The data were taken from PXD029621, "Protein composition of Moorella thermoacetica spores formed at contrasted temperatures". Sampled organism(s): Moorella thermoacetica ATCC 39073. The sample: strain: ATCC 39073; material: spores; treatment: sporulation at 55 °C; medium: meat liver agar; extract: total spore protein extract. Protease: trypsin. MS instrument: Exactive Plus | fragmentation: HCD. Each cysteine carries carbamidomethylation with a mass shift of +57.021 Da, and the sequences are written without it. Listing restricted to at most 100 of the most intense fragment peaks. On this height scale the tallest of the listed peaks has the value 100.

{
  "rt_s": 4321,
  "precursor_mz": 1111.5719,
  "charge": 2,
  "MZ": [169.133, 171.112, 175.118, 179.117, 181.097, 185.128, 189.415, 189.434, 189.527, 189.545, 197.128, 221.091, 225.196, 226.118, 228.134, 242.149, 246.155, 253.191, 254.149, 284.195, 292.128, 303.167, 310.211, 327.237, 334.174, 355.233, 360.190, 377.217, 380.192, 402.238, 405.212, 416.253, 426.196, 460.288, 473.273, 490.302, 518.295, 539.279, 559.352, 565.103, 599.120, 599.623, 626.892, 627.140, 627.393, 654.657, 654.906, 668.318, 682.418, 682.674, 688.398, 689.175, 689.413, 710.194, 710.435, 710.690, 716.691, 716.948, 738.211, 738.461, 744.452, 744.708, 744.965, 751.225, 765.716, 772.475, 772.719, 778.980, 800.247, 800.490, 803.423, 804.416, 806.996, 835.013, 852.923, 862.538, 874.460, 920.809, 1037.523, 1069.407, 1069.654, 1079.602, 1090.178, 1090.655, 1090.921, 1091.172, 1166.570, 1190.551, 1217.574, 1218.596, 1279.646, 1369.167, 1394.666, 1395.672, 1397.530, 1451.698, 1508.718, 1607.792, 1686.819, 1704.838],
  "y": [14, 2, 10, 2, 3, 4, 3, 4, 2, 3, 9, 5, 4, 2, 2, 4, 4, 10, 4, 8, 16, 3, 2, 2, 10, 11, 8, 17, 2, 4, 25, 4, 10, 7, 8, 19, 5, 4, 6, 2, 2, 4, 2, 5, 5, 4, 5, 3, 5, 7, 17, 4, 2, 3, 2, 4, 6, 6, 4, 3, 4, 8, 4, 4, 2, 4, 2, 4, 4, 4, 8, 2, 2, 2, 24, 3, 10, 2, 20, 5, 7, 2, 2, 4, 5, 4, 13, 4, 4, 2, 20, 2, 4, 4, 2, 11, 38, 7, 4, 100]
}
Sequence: LAYGLPVGGDLEYADEVTLAR (prob. 99%)
PTMs: none
Mass error: +1.2 ppm
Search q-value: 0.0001
Fragment assignments: 169.133 internal PV-28; 171.112 internal GL; 175.118 y1; 185.128 b2; 197.128 internal PV; 221.091 internal YG; 246.155 y2; 254.149 internal PVG; 292.128 internal AYG; 310.211 internal LPV; 334.174 internal YGL; 377.217 a4; 405.212 b4; 426.196 internal PVGGD; 460.288 y4; 490.302 a5; 518.295 b5; 539.279 internal PVGGDL; 559.352 y5; 688.398 y6; 803.423 y7; 852.923 y16^2+; 874.460 y8; 1037.523 y9; 1166.570 y10; 1279.646 y11; 1394.666 y12; 1395.672 y12 isotope; 1451.698 y13; 1508.718 y14; 1607.792 y15; 1686.819 y16-18; 1704.838 y16